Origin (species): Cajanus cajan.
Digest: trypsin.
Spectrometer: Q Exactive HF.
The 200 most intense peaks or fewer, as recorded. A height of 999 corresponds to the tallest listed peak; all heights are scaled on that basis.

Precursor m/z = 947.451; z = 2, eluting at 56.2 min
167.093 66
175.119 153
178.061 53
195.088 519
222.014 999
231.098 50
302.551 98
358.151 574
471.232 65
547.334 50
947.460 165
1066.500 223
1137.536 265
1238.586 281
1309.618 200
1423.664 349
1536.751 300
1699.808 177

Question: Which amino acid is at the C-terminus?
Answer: R, arginine.

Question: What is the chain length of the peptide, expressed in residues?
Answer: The peptide has 17 residues.

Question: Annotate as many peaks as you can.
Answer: 175.119 (y(1) +R), 547.334 (y(4) +MIK), 1066.500 (y(9)), 1137.536 (y(10) +A), 1238.586 (y(11) +T), 1309.618 (y(12) +A), 1423.664 (y(13) +N), 1536.751 (y(14) +L), 1699.808 (y(15) +Y), 195.088 (b(2) +GH), 358.151 (b(3) +Y), 471.232 (b(4) +L), 167.093 (a(2))

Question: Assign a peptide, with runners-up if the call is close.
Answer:
1. GHYLNATAGTCEEMIKR | 99%

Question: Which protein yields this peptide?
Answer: Ribulose bisphosphate carboxylase large chain (rbcL, O63094), residues 237 to 253 (not unique: other genes encoding it, 1).